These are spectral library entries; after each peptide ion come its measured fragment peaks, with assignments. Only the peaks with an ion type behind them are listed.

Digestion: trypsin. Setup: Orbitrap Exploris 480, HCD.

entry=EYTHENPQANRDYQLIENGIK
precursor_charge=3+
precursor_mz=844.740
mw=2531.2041
110.071 | 10 [Imm-H]
129.102 | 14 [y1-H2O]
130.086 | 7 [y1-NH3]
136.076 | 7 [Imm-Y]
147.113 | 20 [y1]
239.115 | 4 [TH internal]
260.196 | 4 [y2]
265.118 | 12 [a2]
317.219 | 8 [y3]
431.261 | 6 [y4]
513.203 | 4 [b4-H2O]
560.301 | 5 [y5]
642.246 | 5 [b5-H2O]
660.260 | 9 [b5]
713.691 | 26 [y18^3]
747.373 | 25 [y19^3]
756.291 | 7 [b6-H2O]
774.302 | 9 [b6]
801.728 | 8 [y20^3]
838.743 | 100 [precursor-H2O^3]
865.371 | 4 [b14-NH3^2]
873.877 | 6 [b14^2]
879.961 | 29 [y15^2]
921.417 | 5 [b15-H2O^2]
921.907 | 4 [b15-NH3^2]
930.421 | 10 [b15^2]
936.983 | 28 [y16^2]
986.962 | 7 [b16^2]
1001.504 | 30 [y17^2]
1051.489 | 5 [b17^2]
1070.038 | 18 [y18^2]
1120.558 | 12 [y19^2]
1128.017 | 4 [b19-H2O^2]
1128.508 | 8 [b19-NH3^2]
1137.025 | 10 [b19^2]
Reliability: 99%

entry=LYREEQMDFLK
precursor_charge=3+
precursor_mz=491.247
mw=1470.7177
101.071 | 24 [Imm-Q]
102.055 | 23 [Imm-E]
104.053 | 13 [Imm-M]
120.081 | 37 [Imm-F]
129.102 | 100 [y1-H2O]
130.086 | 23 [y1-NH3]
136.075 | 26 [Imm-Y]
147.113 | 38 [y1]
242.186 | 15 [y2-H2O]
249.159 | 16 [a2]
260.196 | 17 [y2]
598.289 | 11 [y9^2]
671.311 | 14 [y10-NH3^2]
679.821 | 29 [y10^2]
781.392 | 24 [y6]
Reliability: 99%